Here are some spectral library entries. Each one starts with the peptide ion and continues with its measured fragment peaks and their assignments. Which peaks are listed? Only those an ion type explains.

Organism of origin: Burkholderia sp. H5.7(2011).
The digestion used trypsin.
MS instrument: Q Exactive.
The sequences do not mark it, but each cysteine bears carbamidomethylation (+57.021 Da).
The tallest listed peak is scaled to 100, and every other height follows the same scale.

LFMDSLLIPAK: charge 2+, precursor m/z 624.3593
315.203:100% = y3,233.165:83% = a2,120.081:71% = imm(F),86.097:65% = imm(L/I),
261.160:35% = b2,987.554:33% = y9,856.515:21% = y8,147.113:17% = y1,
428.287:16% = y4,129.103:16% = y1-H2O,429.235:14% = internal DSLL,741.488:12% = y7,
314.209:10% = internal SLL,316.152:9% = internal DSL,218.150:7% = y2,104.053:7% = imm(M),
169.097:6% = internal PA,201.124:6% = y2-NH3,707.344:6% = b6,130.086:5% = y1-NH3,
297.193:5% = y3-H2O,541.368:5% = y5,141.102:4% = internal PA-CO,298.141:4% = internal DSL-H2O,
427.295:2% = internal SLLI,394.147:2% = internal FMD,247.075:2% = internal MD,227.177:2% = internal LL,
334.109:2% = internal MDS,507.230:2% = b4
Confidence: confident, 99%

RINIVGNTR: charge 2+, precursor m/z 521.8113
513.297:100% = precursor-NH3^2,175.119:34% = y1,86.097:23% = imm(L/I),886.514:19% = y8,
773.427:19% = y7,172.072:18% = internal GN,112.087:15% = imm(R-NH3),596.390:15% = b5,
767.454:12% = b7,157.109:11% = y1-H2O,158.093:11% = y1-NH3,546.303:10% = y5,
653.410:9% = b6,259.140:9% = y2-NH3,497.321:8% = b4,74.061:8% = imm(T),
659.383:7% = y6,512.806:7% = precursor-H2O^2,868.506:6% = b8,469.326:6% = a4,
568.393:6% = a5,447.231:5% = y4,228.135:5% = internal IN,384.235:5% = b3,
430.205:4% = y4-NH3,87.056:4% = imm(N),373.182:4% = y3-NH3,756.397:4% = y7-NH3,
253.166:4% = b2-NH3,480.291:4% = b4-NH3
Confidence: confident, 99%

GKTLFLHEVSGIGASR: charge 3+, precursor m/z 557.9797
647.348:100% = y7,186.124:85% = b2,875.458:67% = y9,746.417:65% = y8,
390.209:46% = y4,1013.521:40% = y10 13C,175.119:40% = y1,1012.521:39% = y10,
507.265:39% = y10^2 13C,506.763:38% = y10^2,560.316:37% = y6,120.081:34% = imm(F),
362.207:25% = internal TLF,169.098:20% = b2-NH3,399.235:14% = b7^2,287.173:13% = b3,
743.906:12% = y14^2,398.217:11% = internal FLH,245.126:11% = y2-NH3,1125.608:11% = y11,
527.264:10% = internal FLHE
Confidence: confident, 99%

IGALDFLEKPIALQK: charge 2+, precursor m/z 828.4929
242.150:100% = b3,669.432:89% = y6,926.570:52% = y8,1301.752:51% = y11,
797.529:50% = y7,1039.650:43% = y9,129.102:41% = y1-H2O,258.146:41% = y2-NH3,
171.113:38% = b2,1186.717:34% = y10,459.294:31% = y4,357.177:31% = internal GALD,
617.328:29% = b6,147.113:28% = y1,327.240:27% = a4,120.081:25% = imm(F),
275.171:25% = y2,771.951:24% = y14^2,707.920:21% = y12^2,470.258:21% = b5,
257.161:21% = y2-H2O,593.867:20% = y10^2,651.377:18% = y11^2,652.402:17% = y6-NH3,
388.256:16% = y3,376.187:16% = internal LDF,130.087:16% = y1-NH3,1268.711:16% = b12,
1381.795:16% = b13,730.408:15% = b7,908.559:13% = y8-H2O,395.265:12% = internal PIAL,
300.156:12% = internal ALD,282.180:11% = internal PIA,185.129:11% = internal AL,157.134:11% = internal AL-CO,
452.250:10% = b5-H2O,229.119:10% = internal LD,589.333:10% = a6,355.236:10% = b4,
819.989:7% = precursor-NH3^2,743.438:6% = y13^2,261.160:6% = internal FL
Confidence: confident, 99%

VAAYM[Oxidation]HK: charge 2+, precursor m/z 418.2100
72.082:100% = imm(V),143.118:31% = a2,171.113:29% = b2,665.309:22% = y5,
601.306:18% = y5-CH4SO,736.345:16% = y6,368.676:13% = y6^2,284.172:12% = y2,
672.344:12% = y6-CH4SO,594.270:6% = y4,431.205:5% = y3,333.155:4% = y5^2
Confidence: confident, 99%

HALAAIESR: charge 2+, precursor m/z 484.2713
110.072:100% = imm(H),209.104:84% = b2,759.437:82% = y7,830.478:52% = y8,
86.097:49% = imm(L/I),181.109:41% = a2,646.352:33% = y6,262.151:32% = y2,
304.178:21% = b3-H2O,175.119:14% = y1,575.317:14% = y5,475.268:10% = precursor-H2O^2,
322.188:9% = b3,464.262:5% = b5,393.224:5% = b4,256.167:5% = internal ALA,
504.276:5% = y4,245.125:4% = y2-NH3,391.195:4% = y3,158.093:4% = y1-NH3,
84.045:4% = imm(E-H2O),243.133:4% = internal IE,577.342:3% = b6,314.170:3% = internal AIE,
385.210:3% = internal AAIE,373.182:3% = y3-H2O
Confidence: confident, 99%